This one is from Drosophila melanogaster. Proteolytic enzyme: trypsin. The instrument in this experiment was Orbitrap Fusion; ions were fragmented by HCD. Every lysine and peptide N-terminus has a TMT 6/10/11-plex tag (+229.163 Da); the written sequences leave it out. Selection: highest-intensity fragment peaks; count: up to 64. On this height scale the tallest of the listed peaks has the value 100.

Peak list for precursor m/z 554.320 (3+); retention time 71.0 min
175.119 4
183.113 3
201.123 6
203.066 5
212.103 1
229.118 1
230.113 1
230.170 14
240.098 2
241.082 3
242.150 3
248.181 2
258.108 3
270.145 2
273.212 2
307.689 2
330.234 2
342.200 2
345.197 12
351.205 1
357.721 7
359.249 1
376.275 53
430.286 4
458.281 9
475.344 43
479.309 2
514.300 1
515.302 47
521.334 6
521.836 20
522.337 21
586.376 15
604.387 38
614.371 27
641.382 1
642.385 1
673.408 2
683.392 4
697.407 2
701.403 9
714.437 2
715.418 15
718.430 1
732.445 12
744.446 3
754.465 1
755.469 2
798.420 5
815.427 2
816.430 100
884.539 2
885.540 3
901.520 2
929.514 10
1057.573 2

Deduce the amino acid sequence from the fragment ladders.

The neutral mass of the precursor (m/z 554.320, 3+) is 1659.938 Da.

y series, C-terminal end first, starting from the mass of water plus a proton (19.018):
y1 376.275: +357.257 = K(+229.16)
y2 475.344: +99.069 = V
y3 604.387: +129.043 = E
y4 732.445: +128.058 = Q
End of the y ladder to MH+: 928.50 = a gap (residues unknown)

Here is the b series, read from the N-terminus and starting from a proton (1.007):
b1 345.197: +344.190 = D with the terminal +229.16
b2 458.281: +113.084 = L/I
b3 515.302: +57.021 = G
b4 614.371: +99.069 = V
b5 701.403: +87.032 = S
b6 816.430: +115.027 = D
b7 929.514: +113.084 = L/I
b8 1057.573: +128.059 = Q
Between the last b ion and the whole peptide (MH+ - H2O): 585.36 = a gap (residues unknown)

Assigned peptide DIGVSDLQEVK, theoretical mass 1659.945 Da. Caveat: nothing in these steps tells L from I.

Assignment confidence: 99%
Explained peaks:
816.43,b6
376.28,y1
515.30,b3
475.34,y2
604.39,y3
614.37,b4
586.38,y3-H2O
715.42,y4-NH3
230.17,cleaved tag
732.45,y4
345.20,b1
929.51,b7
458.28,b2
701.40,b5
357.72,y4-H2O^2
201.12,int(DL-CO)
798.42,b6-H2O
203.07,int(SD)
683.39,b5-H2O
430.29,a2
258.11,int(QE)
242.15,int(LQ)
240.10,int(QE-H2O)
714.44,y4-H2O
901.52,a7
1057.57,b8
673.41,a5
230.11,int(QE-CO)
229.12,int(DL)
359.25,y1-NH3